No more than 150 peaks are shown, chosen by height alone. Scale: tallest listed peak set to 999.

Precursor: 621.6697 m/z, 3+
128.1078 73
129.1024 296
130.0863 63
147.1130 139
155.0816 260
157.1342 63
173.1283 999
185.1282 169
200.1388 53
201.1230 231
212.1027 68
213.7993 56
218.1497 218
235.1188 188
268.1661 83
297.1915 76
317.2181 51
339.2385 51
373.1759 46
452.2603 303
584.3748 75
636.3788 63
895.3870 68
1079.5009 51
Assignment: TVELDREHDIAPGLVAK - 90%
Modified residues: none
Theoretical neutral mass: 1861.9898 Da
Precursor error: -1.3 ppm
Share of listed intensity explained: 72%
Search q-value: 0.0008
Measured neutral mass: 1861.987 Da
Residues whose order the peaks leave open: T1-V2, E3-A11, P12-L14
Fragment annotation: a2 = 173.1283 | y1-H2O = 129.1024 | int(PG) = 155.0816 | b2 = 201.1230 | y2 = 218.1497 | int(IA) = 185.1282 | y1 = 147.1130 | int(PGL) = 268.1661 | y6 = 584.3748 | int(IA-CO) = 157.1342 | y1-NH3 = 130.0863 | y2-H2O = 200.1388 | y3 = 317.2181

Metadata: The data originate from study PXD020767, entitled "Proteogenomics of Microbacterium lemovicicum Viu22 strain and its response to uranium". The sample material stems from Microbacterium sp. LEw-1055. Recorded for this sample: strain: Viu22. The protease here was trypsin. MS instrument: Q Exactive HF.